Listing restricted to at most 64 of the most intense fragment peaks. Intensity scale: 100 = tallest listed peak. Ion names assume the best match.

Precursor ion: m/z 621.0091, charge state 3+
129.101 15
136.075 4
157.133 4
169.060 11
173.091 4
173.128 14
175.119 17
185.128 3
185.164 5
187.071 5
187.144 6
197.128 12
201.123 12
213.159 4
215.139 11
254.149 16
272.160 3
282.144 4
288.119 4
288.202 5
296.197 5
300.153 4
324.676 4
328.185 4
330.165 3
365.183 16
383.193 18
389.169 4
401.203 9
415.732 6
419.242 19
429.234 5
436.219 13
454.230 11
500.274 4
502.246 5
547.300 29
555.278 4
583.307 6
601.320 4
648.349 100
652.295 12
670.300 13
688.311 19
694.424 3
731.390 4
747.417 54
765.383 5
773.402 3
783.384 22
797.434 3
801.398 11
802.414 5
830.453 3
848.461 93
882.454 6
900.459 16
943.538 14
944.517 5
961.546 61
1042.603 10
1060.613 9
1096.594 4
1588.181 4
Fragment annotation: 169.060 is b2-18, 173.091 is internal TA, 173.128 is internal TV-28, 175.119 is y1, 185.164 is internal LV-28, 187.071 is b2, 187.144 is internal IT-28, 197.128 is internal IT-18, 201.123 is internal TV, 213.159 is internal LV, 215.139 is internal IT, 272.160 is a3, 282.144 is b3-18, 288.119 is internal ATD, 288.202 is y2, 300.153 is b3, 324.676 is y5(2+), 328.185 is internal DLV, 330.165 is internal TDL, 383.193 is b4-18, 401.203 is b4, 415.732 is y7-18(2+), 419.242 is y3, 429.234 is internal TDLV, 454.230 is b5-18, 547.300 is y4, 555.278 is b6-18, 648.349 is y5, 670.300 is b7-18, 688.311 is b7, 747.417 is y6, 773.402 is a8, 783.384 is b8-18, 801.398 is b8, 830.453 is y7-18, 848.461 is y7, 882.454 is b9-18, 900.459 is b9, 943.538 is y8-18, 944.517 is y8-17, 961.546 is y8, 1042.603 is y9-18, 1060.613 is y9, 1096.594 is b11-18
Candidate: EGITATDLVLTVTQMLR (very high, 99%)
Modifications: none | Precursor mass error: +1.5 ppm | Explained intensity: 83% | Backbone bonds with an ion: 13 of 16 | Protein match: Aconitate hydratase A (acnA, P25516) | Residues: 260-276 | Organism: Escherichia coli

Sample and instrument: Organism: Escherichia coli. Recorded for this sample: strain: K-12; material: cell pellet; medium: M9 minimal medium with glucose. Digestion enzyme: trypsin. Tandem mass spectra were obtained on Q Exactive Plus by means of HCD fragmentation.